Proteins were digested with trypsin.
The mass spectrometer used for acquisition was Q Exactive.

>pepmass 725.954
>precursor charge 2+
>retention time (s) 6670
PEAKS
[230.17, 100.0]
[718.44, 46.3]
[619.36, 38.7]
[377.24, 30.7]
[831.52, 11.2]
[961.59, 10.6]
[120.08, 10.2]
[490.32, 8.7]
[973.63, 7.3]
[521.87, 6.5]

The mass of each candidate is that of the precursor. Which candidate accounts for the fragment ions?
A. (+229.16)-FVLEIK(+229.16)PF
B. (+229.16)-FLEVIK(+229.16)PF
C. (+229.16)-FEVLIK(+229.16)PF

Choice B, (+229.16)-FLEVIK(+229.16)PF. How many b and y ions does each candidate match? 3 for A, 6 for B and 3 for C.

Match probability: 0.98
Marked peaks: 120.08 (immonium F), 230.17 (whole tag), 377.24 (b1), 490.32 (b2), 619.36 (b3), 718.44 (b4), 831.52 (b5), 961.59 (y6)